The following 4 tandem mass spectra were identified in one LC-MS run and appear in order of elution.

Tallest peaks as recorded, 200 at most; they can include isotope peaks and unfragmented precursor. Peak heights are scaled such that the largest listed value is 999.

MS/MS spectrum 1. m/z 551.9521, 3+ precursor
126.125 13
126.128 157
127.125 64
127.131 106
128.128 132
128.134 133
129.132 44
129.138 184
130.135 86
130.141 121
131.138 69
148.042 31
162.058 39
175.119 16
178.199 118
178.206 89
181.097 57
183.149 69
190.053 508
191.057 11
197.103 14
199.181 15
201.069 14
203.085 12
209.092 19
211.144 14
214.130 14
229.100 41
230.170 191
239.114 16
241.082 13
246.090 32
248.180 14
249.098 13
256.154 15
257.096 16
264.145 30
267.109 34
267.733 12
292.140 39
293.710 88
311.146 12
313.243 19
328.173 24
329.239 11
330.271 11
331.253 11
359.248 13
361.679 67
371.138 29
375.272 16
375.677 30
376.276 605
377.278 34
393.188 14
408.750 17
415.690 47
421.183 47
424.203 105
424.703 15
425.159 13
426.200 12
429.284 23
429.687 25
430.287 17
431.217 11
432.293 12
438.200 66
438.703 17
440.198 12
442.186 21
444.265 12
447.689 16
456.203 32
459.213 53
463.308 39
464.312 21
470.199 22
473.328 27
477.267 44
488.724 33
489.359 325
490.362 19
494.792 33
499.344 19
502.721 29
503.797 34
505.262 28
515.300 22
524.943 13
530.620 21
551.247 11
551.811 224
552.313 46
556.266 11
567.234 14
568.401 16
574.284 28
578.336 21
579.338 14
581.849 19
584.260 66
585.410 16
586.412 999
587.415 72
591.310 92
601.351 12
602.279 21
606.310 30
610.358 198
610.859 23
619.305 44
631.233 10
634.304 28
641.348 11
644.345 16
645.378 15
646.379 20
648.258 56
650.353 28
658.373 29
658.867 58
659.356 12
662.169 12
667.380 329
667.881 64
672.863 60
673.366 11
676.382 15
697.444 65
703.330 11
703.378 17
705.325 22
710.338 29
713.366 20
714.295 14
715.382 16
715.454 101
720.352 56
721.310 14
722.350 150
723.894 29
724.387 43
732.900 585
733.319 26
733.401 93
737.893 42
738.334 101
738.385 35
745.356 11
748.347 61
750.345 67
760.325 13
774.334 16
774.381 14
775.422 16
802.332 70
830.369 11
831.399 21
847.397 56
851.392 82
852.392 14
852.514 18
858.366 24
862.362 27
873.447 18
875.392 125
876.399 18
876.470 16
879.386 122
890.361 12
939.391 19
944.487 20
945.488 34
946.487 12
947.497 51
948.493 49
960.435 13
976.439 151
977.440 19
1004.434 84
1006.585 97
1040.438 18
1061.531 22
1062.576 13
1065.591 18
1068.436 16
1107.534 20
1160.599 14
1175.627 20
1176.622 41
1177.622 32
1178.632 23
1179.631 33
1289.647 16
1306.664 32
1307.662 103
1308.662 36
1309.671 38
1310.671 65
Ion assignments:
- 376.276: y1 +K[+229.1629]
- 489.359: y2 +L
- 586.412: y3 +P
- 293.710: y3++
- 715.454: y4 +E
- 852.514: y5 +H
- 1006.585: y7 +PG
- 503.797: y7++
- 581.849: y8++ +R
- 610.358: y9++ +G
- 667.380: y10++ +N
- 732.900: y11++ +M
- 190.053: b1 +[+42.0106]-M[+15.9949]
- 648.258: b5
- 802.332: b7 +PG
- 939.391: b8 +H
- 470.199: b8++
- 1068.436: b9 +E
- 359.248: y1-NH3
- 568.401: y3-H2O
- 697.444: y4-H2O
- 494.792: y7-H2O++
- 601.351: y9-H2O++
- 658.373: y10-H2O++
- 658.867: y10-NH3++
- 723.894: y11-H2O++
- 724.387: y11-NH3++
- 257.096: b2-CH4SO
- 371.138: b3-CH4SO
- 584.260: b5-CH4SO
- 631.233: b5-NH3
- 738.334: b7-CH4SO
- 875.392: b8-CH4SO
- 1004.434: b9-CH4SO
- 162.058: a1
- 774.334: a7
- 1040.438: a9
- 530.620: parent-CH4SO+++
- 183.149: int PL-CO
- 211.144: int PL
- 214.130: int GR
- 239.114: int HE-CO
- 246.090: int MN
- 249.098: int HE-H2O
- 267.109: int HE
- 292.140: int PGH
- 328.173: int NGR
- 421.183: int PGHE
- 459.213: int MNGR
- 230.170: whole tag
- 126.125: reporter
- 126.128: reporter
- 127.125: reporter
- 127.131: reporter
- 128.128: reporter
- 128.134: reporter
- 129.132: reporter
- 129.138: reporter
- 130.135: reporter
- 130.141: reporter
- 131.138: reporter
- 191.057: b1 13C
- 377.278: y1 13C
- 490.362: y2 13C
- 587.415: y3 13C
- 610.859: y9++ 13C
- 667.881: y10++ 13C
- 733.401: y11++ 13C
- 876.399: b8-CH4SO 13C
Assignment: [+42.0106]-M[+15.9949]MNGRPGHEPLK[+229.1629]
Match confidence: 99%
Theoretical neutral mass: 1652.8330 Da
Protein match: NADH dehydrogenase [ubiquinone] 1 subunit C2 (Ndufc2, Q9CQ54)

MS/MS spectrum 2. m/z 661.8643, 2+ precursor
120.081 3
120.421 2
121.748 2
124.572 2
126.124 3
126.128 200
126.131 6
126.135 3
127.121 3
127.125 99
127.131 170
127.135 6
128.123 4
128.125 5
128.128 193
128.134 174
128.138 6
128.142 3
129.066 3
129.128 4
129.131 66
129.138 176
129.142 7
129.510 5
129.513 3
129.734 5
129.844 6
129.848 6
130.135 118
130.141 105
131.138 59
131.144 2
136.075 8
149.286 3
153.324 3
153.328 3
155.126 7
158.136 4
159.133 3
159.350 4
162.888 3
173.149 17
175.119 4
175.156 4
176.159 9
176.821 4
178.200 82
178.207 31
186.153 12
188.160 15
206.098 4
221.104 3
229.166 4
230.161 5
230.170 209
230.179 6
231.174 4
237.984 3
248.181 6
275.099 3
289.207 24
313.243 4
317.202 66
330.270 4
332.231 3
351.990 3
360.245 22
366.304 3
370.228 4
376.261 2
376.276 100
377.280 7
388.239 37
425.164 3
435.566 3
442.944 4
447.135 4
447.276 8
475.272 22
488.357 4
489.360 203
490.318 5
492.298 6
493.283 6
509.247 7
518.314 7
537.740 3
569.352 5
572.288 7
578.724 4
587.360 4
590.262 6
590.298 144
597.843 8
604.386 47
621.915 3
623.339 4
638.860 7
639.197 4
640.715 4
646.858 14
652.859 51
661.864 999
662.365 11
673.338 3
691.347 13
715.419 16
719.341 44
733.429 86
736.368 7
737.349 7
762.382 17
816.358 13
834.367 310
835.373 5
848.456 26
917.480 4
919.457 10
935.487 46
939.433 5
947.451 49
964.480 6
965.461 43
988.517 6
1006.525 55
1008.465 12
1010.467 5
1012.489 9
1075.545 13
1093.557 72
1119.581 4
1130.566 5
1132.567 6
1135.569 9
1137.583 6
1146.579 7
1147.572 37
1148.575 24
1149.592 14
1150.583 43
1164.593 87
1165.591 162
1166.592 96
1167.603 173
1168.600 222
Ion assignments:
- 376.276: y1 +K[+229.1629]
- 489.360: y2 +L
- 604.386: y3 +D
- 733.429: y4 +E
- 848.456: y5 +D
- 935.487: y6 +S
- 1006.525: y7 +A
- 317.202: b1 +[+229.1629]-S
- 388.239: b2 +A
- 475.272: b3 +S
- 590.298: b4 +D
- 719.341: b5 +E
- 834.367: b6 +D
- 947.451: b7 +L
- 587.360: y3-NH3
- 715.419: y4-H2O
- 917.480: y6-H2O
- 988.517: y7-H2O
- 370.228: b2-H2O
- 572.288: b4-H2O
- 816.358: b6-H2O
- 289.207: a1
- 360.245: a2
- 447.276: a3
- 691.347: a5
- 919.457: a7
- 652.859: parent-H2O++
- 661.864: parent++
- 447.135: int SDED
- 230.170: whole tag
- 126.124: reporter
- 126.128: reporter
- 126.131: reporter
- 126.135: reporter
- 127.121: reporter
- 127.125: reporter
- 127.131: reporter
- 127.135: reporter
- 128.123: reporter
- 128.125: reporter
- 128.128: reporter
- 128.134: reporter
- 128.138: reporter
- 128.142: reporter
- 129.128: reporter
- 129.131: reporter
- 129.138: reporter
- 129.142: reporter
- 130.135: reporter
- 130.141: reporter
- 131.138: reporter
- 131.144: reporter
- 231.174: whole tag 13C
- 377.280: y1 13C
- 662.365: parent++ 13C
- 835.373: b6 13C
Assignment: [+229.1629]-SASDEDLK[+229.1629]
Match confidence: 99%
Theoretical neutral mass: 1321.7131 Da
Protein match: DnaJ homolog subfamily B member 12 (Dnajb12, Q9QYI4)

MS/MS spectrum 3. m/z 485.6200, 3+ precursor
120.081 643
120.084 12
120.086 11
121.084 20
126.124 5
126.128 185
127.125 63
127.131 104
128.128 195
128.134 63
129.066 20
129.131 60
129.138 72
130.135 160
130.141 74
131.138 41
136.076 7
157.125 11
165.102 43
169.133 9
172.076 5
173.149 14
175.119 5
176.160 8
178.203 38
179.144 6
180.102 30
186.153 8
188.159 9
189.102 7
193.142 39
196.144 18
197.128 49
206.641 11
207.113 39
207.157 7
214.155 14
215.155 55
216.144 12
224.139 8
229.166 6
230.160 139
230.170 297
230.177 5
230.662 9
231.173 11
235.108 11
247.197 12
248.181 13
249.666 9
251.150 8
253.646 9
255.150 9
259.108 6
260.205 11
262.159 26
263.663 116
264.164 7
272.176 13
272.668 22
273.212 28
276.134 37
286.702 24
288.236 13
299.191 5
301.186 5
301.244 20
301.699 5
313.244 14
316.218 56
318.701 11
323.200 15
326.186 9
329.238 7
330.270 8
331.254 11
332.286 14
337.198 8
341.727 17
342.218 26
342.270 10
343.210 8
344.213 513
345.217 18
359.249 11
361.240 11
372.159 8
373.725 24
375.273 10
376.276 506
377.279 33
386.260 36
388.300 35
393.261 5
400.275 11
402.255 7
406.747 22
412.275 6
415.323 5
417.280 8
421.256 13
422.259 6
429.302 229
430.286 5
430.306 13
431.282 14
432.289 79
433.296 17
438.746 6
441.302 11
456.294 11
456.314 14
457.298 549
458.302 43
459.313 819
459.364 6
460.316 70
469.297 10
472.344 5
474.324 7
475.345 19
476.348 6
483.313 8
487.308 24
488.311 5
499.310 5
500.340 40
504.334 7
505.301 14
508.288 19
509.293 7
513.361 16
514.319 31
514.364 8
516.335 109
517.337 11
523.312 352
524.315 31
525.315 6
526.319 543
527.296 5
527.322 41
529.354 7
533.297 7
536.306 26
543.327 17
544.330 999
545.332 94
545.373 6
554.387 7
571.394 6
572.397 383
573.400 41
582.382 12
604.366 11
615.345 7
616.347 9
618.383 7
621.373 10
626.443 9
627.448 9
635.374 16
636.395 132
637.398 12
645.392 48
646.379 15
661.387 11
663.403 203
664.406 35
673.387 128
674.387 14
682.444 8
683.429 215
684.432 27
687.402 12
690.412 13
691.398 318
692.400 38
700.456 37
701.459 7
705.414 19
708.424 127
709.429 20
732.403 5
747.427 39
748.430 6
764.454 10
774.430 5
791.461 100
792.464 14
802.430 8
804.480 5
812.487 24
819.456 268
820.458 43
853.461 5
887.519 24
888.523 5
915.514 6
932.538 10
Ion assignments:
- 376.276: y1 +K[+229.1629]
- 523.312: y2 +M[+15.9949]
- 262.159: y2++
- 636.395: y3 +I
- 318.701: y3++
- 764.454: y4 +Q
- 344.213: b1 +[+229.1629]-N
- 457.298: b2 +I
- 544.330: b3 +S
- 691.398: b4 +F
- 819.456: b5 +Q
- 932.538: b6 +I
- 359.249: y1-NH3
- 459.313: y2-CH4SO
- 505.301: y2-H2O
- 230.160: y2-CH4SO++
- 253.646: y2-NH3++
- 572.397: y3-CH4SO
- 618.383: y3-H2O
- 286.702: y3-CH4SO++
- 700.456: y4-CH4SO
- 747.427: y4-NH3
- 526.319: b3-H2O
- 673.387: b4-H2O
- 802.430: b5-NH3
- 915.514: b6-NH3
- 316.218: a1
- 429.302: a2
- 516.335: a3
- 663.403: a4
- 791.461: a5
- 207.113: int SF-CO
- 235.108: int SF
- 276.134: int FQ
- 120.081: Imm-F
- 230.170: whole tag
- 126.124: reporter
- 126.128: reporter
- 127.125: reporter
- 127.131: reporter
- 128.128: reporter
- 128.134: reporter
- 129.131: reporter
- 129.138: reporter
- 130.135: reporter
- 130.141: reporter
- 131.138: reporter
- 121.084: Imm-F 13C
- 230.662: y2-CH4SO++ 13C
- 231.173: whole tag 13C
- 345.217: b1 13C
- 377.279: y1 13C
- 430.306: a2 13C
- 458.302: b2 13C
- 460.316: y2-CH4SO 13C
- 517.337: a3 13C
- 524.315: y2 13C
- 525.315: y2 13C2
- 527.322: b3-H2O 13C
- 545.332: b3 13C
- 573.400: y3-CH4SO 13C
- 637.398: y3 13C
- 664.406: a4 13C
- 674.387: b4-H2O 13C
- 692.400: b4 13C
- 701.459: y4-CH4SO 13C
- 748.430: y4-NH3 13C
- 792.464: a5 13C
- 820.458: b5 13C
Assignment: [+229.1629]-NISFQIM[+15.9949]K[+229.1629]
Match confidence: 99%
Theoretical neutral mass: 1453.8369 Da
Protein match: Sulfotransferase 2A8 (Sult2a8, Q8BGL3)

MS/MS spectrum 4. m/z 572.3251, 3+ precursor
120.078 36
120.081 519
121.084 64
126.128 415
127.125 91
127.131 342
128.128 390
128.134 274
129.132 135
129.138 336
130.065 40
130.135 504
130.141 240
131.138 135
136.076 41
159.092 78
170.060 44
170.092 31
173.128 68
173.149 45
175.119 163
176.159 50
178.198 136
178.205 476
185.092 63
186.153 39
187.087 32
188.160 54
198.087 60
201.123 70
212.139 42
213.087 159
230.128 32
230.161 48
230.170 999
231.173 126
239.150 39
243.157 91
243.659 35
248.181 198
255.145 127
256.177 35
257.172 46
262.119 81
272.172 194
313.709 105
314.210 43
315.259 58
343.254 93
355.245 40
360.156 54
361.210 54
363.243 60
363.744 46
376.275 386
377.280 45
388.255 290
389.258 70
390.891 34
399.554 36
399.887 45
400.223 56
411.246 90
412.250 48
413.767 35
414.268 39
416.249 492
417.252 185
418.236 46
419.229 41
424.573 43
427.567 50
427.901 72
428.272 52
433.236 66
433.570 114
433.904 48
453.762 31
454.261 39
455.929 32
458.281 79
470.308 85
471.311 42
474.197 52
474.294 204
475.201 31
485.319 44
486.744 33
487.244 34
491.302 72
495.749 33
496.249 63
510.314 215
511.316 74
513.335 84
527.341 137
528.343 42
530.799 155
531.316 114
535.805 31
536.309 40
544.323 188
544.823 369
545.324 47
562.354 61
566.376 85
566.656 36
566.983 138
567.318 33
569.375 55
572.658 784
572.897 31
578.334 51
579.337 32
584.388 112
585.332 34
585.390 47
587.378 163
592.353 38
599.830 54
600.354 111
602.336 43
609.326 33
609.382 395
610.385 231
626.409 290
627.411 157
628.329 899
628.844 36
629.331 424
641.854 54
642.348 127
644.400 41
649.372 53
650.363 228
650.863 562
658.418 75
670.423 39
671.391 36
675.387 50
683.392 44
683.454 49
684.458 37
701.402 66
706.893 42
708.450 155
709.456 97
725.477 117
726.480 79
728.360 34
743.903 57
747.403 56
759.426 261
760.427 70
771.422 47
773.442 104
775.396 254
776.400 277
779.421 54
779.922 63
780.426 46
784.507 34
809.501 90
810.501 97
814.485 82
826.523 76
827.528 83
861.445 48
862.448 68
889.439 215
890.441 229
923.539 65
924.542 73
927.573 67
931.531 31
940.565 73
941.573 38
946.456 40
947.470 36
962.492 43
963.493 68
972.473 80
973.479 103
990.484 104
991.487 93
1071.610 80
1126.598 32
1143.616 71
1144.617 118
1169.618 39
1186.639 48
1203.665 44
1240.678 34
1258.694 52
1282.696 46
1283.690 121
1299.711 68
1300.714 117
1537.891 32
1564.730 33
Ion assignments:
- 175.119: y1 +R
- 272.172: y2 +P
- 428.272: y3 +R
- 527.341: y4 +V
- 626.409: y5 +V
- 313.709: y5++
- 725.477: y6 +V
- 363.243: y6++
- 826.523: y7 +T
- 413.767: y7++
- 940.565: y8 +N
- 544.323: y9++ +F
- 1299.711: y11 +PD
- 650.363: y11++
- 416.249: b1 +[+229.1629]-W
- 628.329: b3 +PD
- 775.396: b4 +F
- 889.439: b5 +N
- 990.484: b6 +T
- 255.145: y2-NH3
- 411.246: y3-NH3
- 510.314: y4-NH3
- 609.382: y5-NH3
- 708.450: y6-NH3
- 809.501: y7-NH3
- 923.539: y8-NH3
- 535.805: y9-NH3++
- 1282.696: y11-NH3
- 641.854: y11-NH3++
- 972.473: b6-H2O
- 388.255: a1
- 747.403: a4
- 861.445: a5
- 962.492: a6
- 173.128: int TV-CO
- 185.092: int PD-CO
- 201.123: int TV
- 213.087: int PD
- 256.177: int VR
- 262.119: int FN
- 355.245: int VVR
- 360.156: int PDF
- 474.197: int PDFN
- 120.081: Imm-F
- 159.092: Imm-W
- 230.170: whole tag
- 126.128: reporter
- 127.125: reporter
- 127.131: reporter
- 128.128: reporter
- 128.134: reporter
- 129.132: reporter
- 129.138: reporter
- 130.135: reporter
- 130.141: reporter
- 131.138: reporter
- 121.084: Imm-F 13C
- 231.173: whole tag 13C
- 314.210: y5++ 13C
- 363.744: y6++ 13C
- 389.258: a1 13C
- 412.250: y3-NH3 13C
- 417.252: b1 13C
- 475.201: int PDFN 13C
- 511.316: y4-NH3 13C
- 528.343: y4 13C
- 536.309: y9-NH3++ 13C
- 610.385: y5-NH3 13C
- 627.411: y5 13C
- 629.331: b3 13C
- 709.456: y6-NH3 13C
- 726.480: y6 13C
- 890.441: b5 13C
- 924.542: y8-NH3 13C
- 941.573: y8 13C
- 991.487: b6 13C
Assignment: [+229.1629]-WPDFNTVVVRPR
Match confidence: 99%
Theoretical neutral mass: 1713.9518 Da
Protein match: Glycine N-acyltransferase-like protein (Gm4952, Q5FW57)

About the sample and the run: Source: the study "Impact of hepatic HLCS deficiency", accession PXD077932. Sample species: Mus musculus. The sample: run type: fraction series; material: liver; genotype: Hlcs floxed; time: 24 h fasted; tmt mix: eGFP-injected control and iCre-injected Hlcs liver knockout; fraction: 12. Digested with trypsin. Fragmentation by HCD; spectra measured on Orbitrap Fusion Lumos.